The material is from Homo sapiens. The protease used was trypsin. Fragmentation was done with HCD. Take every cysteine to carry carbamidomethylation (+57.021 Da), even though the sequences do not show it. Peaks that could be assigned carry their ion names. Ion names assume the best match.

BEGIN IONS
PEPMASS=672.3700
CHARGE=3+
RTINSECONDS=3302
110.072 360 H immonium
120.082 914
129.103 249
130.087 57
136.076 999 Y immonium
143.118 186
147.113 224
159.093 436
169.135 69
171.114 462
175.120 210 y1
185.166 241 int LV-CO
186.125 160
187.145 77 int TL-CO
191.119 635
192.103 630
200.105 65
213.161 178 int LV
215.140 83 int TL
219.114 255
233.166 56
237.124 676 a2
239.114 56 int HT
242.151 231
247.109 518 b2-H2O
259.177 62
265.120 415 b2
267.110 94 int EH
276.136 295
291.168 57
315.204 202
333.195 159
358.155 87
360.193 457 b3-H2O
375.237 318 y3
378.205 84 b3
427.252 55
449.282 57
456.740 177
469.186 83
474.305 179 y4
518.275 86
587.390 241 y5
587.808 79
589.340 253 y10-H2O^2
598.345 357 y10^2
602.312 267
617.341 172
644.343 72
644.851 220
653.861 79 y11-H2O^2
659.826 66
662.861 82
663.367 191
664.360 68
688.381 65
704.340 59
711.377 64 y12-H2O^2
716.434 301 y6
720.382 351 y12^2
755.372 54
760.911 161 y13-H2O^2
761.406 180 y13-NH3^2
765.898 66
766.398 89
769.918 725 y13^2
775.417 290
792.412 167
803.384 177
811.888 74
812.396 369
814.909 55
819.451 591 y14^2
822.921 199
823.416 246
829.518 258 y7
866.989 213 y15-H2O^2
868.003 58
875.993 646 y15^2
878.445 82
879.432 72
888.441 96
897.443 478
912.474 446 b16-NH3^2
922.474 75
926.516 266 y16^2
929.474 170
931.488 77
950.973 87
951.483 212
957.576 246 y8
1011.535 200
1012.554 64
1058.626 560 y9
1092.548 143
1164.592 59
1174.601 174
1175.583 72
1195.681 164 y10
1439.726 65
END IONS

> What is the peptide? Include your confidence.
- YTLVVDEHTQLELVSLR 99%
Likely interfering peptide: LGAQNGWLYVHSAVANWK [z=3] - 147.113 -> y1, 171.114 -> b2, 242.151 -> b3, 333.195 -> y2, 518.275 -> y4, 617.341 -> y5, 688.381 -> y6, 775.417 -> y7, 1011.535 -> y9, 1174.601 -> y10